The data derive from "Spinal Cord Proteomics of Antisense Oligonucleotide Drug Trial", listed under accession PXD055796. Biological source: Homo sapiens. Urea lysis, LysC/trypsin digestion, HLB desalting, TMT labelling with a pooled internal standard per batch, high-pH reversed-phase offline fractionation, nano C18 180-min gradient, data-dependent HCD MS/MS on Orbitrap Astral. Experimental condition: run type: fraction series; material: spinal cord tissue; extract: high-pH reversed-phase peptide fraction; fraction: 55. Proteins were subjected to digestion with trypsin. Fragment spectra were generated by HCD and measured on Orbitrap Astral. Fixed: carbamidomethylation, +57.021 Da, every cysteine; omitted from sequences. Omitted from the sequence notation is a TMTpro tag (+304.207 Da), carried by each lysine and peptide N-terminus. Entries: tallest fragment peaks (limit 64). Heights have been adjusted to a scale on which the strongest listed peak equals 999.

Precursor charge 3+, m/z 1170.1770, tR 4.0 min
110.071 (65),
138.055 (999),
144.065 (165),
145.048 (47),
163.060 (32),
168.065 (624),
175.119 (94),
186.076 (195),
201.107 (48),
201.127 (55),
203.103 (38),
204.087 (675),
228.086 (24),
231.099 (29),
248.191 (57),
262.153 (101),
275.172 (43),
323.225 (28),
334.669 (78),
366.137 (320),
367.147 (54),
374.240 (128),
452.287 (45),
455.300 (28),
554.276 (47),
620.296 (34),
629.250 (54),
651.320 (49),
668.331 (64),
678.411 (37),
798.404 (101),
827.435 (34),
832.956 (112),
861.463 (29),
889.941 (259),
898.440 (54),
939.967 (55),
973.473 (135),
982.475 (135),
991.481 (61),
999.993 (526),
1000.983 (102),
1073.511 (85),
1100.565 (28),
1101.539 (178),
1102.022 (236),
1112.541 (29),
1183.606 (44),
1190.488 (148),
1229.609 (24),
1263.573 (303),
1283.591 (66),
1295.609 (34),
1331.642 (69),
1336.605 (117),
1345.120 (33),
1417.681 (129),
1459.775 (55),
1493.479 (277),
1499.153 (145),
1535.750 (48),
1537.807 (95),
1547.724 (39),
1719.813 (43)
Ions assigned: 175.119 -> y1+; 262.153 -> y2+; 668.331 -> y6+; 334.669 -> y6++; 973.473 -> y9+; 1101.539 -> y10+; 452.287 -> b1+; 651.320 -> y6-NH3+; 138.055 -> oxonium HexNAc fragment; 144.065 -> oxonium HexNAc fragment; 168.065 -> oxonium HexNAc-2H2O; 186.076 -> oxonium HexNAc-H2O; 204.087 -> oxonium HexNAc; 366.137 -> oxonium HexHexNAc; 898.440 -> Y0++; 999.993 -> Y1++; 1263.573 -> Y4++
Rank 1: FENQTGFPPPDSR with an N-glycan of about 1712 Da, composition not settled, taking the precursor as the M+1 isotope peak
ID confidence: 90%
Observed mass: 3507.509 Da